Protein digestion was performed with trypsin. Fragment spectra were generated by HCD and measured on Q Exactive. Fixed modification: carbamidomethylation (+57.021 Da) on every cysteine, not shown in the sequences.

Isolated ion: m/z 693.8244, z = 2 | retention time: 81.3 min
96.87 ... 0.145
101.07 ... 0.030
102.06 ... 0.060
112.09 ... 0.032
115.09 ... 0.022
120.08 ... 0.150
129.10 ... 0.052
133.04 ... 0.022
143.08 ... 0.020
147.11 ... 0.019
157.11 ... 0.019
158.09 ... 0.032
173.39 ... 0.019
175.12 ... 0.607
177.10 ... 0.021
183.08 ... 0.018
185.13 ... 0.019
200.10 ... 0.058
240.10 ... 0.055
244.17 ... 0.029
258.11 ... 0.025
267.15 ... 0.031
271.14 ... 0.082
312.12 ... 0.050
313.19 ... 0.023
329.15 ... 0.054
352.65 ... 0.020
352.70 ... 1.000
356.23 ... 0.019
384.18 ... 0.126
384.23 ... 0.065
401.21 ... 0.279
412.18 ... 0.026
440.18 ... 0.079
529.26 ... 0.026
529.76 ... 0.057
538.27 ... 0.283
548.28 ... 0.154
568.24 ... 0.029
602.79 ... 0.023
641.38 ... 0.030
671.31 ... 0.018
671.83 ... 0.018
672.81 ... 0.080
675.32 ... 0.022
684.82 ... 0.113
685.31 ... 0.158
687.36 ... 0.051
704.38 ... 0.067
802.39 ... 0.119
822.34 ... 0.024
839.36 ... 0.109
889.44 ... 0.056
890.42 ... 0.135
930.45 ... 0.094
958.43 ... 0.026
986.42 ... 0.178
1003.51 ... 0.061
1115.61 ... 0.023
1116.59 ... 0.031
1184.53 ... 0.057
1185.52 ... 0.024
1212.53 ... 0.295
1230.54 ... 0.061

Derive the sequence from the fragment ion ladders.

Neutral mass 1385.634 Da (precursor m/z 693.8244, 2+).

y ladder from the C-terminus, baseline water + proton = 19.018:
y1 175.12: +156.10 = R
y3 401.21: +226.09 = tentatively E + P, order unknown
y4 548.28: +147.07 = F
y5 704.38: +156.10 = R
MH+ minus the last y ion: 682.26 = an unresolved gap

b series (read from the N-terminus; start 1.007, a proton):
b(n) 183.08: +182.07 = an unresolved gap
b(n) 312.12: +129.04 = E
b(n) 440.18: +128.06 = Q
b(n) 568.24: +128.06 = Q
b(n) 839.36: +271.12 = tentatively D + R, order unknown
b(n) 986.42: +147.06 = F
b(n) 1212.53: +226.11 = tentatively E + P, order unknown
Subtracting water and the last b ion from MH+: 156.10 = R

Between the cleavages of b 568.24 and y 704.38, by the precursor mass: 115.03 = D

The steps fix {182.07}EQQDRF{226.11}R, where a mass stands for residues that they leave open.

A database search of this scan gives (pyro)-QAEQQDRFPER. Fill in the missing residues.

The gap of 182.07 is (pyro)-QA, calculated 182.069.
The gap of 226.11 is PE, calculated 226.095.
Calculated mass 1385.632 Da; observed 1385.634 Da.

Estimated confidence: high
Ion assignments: y5 2+ (352.70) | y1 (175.12) | b10 (1212.53) | y8 2+ (538.27) | y3 (401.21) | b8 (986.42) | prec-NH3 2+ (685.31) | y4 (548.28) | immonium F (120.08) | y3-NH3 (384.18) | y6-NH3 (802.39) | prec-H2O 2+ (684.82) | b7 (839.36) | y7-NH3 (930.45) | b4 (440.18) | y5 (704.38) | immonium E (102.06) | a10 (1184.53) | y8-NH3 2+ (529.76) | int. EQ-H2O (240.10) | int. AEQ (329.15) | y5-NH3 (687.36) | b3 (312.12) | immonium R-NH3 (112.09) | y1-NH3 (158.09) | immonium Q (101.07) | b5 (568.24) | a4 (412.18) | a8 (958.43) | y8-H2O 2+ (529.26) | int. EQ (258.11) | b7-NH3 (822.34) | y9 2+ (602.79) | y1-H2O (157.11) | b2 (183.08)